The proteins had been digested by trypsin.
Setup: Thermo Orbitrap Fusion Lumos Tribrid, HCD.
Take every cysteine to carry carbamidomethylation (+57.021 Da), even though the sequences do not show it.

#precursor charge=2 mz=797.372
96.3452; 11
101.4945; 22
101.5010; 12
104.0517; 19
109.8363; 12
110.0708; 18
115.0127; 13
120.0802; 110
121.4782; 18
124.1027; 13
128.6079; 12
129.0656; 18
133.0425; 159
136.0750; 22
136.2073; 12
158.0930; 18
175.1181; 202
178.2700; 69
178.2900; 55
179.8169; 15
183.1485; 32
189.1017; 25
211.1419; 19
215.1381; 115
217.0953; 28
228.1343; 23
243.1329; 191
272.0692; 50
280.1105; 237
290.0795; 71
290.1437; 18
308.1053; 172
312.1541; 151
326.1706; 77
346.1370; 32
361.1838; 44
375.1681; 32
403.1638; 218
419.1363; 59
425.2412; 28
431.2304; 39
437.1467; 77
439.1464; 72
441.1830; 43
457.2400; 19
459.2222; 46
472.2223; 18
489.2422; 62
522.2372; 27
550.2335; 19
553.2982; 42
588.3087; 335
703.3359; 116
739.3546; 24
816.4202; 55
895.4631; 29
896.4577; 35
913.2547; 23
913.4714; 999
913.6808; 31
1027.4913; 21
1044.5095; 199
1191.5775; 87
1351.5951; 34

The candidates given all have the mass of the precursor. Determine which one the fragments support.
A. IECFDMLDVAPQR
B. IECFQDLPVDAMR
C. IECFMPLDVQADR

IECFMPLDVQADR, labeled C.

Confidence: 99%
Peak annotations: 175.12 y1 +R | 290.14 y2 +D | 361.18 y3 +A | 489.24 y4 +Q | 588.31 y5 +V | 703.34 y6 +D | 816.42 y7 +L | 913.47 y8 +P | 457.24 y8^2+ | 1044.51 y9 +M | 1191.58 y10 +F | 1351.60 y11 +C | 243.13 b2 +IE | 403.16 b3 +C | 550.23 b4 +F | 158.09 y1-NH3 | 895.46 y8-H2O | 896.46 y8-NH3 | 1027.49 y9-NH3 | 215.14 a2 | 375.17 a3 | 522.24 a4 | 183.15 int PL-CO | 211.14 int PL | 228.13 int VQ | 272.07 int EC-H2O | 280.11 int CF-CO | 290.08 int EC | 308.11 int CF | 326.17 int PLD | 419.14 int ECF-H2O | 425.24 int PLDV | 437.15 int ECF | 439.15 int CFM | 553.30 int PLDVQ | 104.05 M immonium | 120.08 F immonium | 133.04 C(cam) immonium